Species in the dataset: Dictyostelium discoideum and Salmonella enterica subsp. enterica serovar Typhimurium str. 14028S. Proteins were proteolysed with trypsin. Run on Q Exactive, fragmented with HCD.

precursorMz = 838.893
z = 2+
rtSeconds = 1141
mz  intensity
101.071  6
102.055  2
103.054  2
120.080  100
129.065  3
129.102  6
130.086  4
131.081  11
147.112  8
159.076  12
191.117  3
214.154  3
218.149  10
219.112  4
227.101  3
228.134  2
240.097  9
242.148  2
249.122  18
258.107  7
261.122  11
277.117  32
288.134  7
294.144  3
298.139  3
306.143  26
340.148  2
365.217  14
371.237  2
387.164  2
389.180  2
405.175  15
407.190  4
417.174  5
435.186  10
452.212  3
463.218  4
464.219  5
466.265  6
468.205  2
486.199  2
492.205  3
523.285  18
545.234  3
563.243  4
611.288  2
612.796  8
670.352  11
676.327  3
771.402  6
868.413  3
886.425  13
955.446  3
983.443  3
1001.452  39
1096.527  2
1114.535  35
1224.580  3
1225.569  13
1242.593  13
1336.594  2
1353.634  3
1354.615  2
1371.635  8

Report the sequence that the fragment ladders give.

Precursor m/z = 838.893, charge = 2+, neutral mass = 1675.771 Da.

The y-ion series, read from the C-terminus, with a start of 19.018 (water plus a proton):
y1 147.112: +128.094 = K
y2 218.149: +71.037 = A
y3 365.217: +147.068 = F
y4 466.265: +101.048 = T
y5 523.285: +57.020 = G
y6 670.352: +147.067 = F
y7 771.402: +101.050 = T
y8 886.425: +115.023 = tentatively D
y9 1001.452: +115.027 = D
y10 1114.535: +113.083 = L/I
y11 1242.593: +128.058 = Q
y12 1371.635: +129.042 = E
MH+ exceeds the last y ion by 305.14, corresponding to a gap (residues unknown)

b series (read from the N-terminus; start 1.007, a proton):
b2 159.076: +158.069 = a gap that may be A + S, or G + T (this step gives no order)
b3 306.143: +147.067 = F
b4 435.186: +129.043 = E
b5 563.243: +128.057 = Q
b6 676.327: +113.084 = L/I

Putting the steps together: [158.069 Da]FEQLD[115.023 Da]TFGTFAK. This is not a full sequence. Each L may be isoleucine.

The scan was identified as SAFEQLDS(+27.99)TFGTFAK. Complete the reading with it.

- SA: calculated 158.069, observed 158.069
- S(+27.99): calculated 115.027, observed 115.023
Its calculated mass is 1675.773 Da, and the precursor gives 1675.771.

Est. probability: 90%
Peak assignments:
ion	m/z
immonium Q	101.071
immonium E	102.055
immonium F	120.080
y1-H2O	129.102
y1-NH3	130.086
a2	131.081
y1	147.112
b2	159.076
internal AF-CO	191.117
internal QL-CO	214.154
y2	218.149
internal AF	219.112
internal EQ-H2O	240.097
internal QL	242.148
internal TF	249.122
internal EQ	258.107
internal FE	277.117
b3-H2O	288.134
b3	306.143
y3	365.217
internal FEQ-H2O	387.164
internal FEQ	405.175
a4	407.190
b4-H2O	417.174
b4	435.186
y4	466.265
y5	523.285
b5-H2O	545.234
b5	563.243
y11-H2O^2	612.796
y6	670.352
b6	676.327
y7	771.402
y8-H2O	868.413
y8	886.425
y9-H2O	983.443
y9	1001.452
y10-H2O	1096.527
y10	1114.535
y11-H2O	1224.580
y11-NH3	1225.569
y11	1242.593
y12-H2O	1353.634
y12-NH3	1354.615
y12	1371.635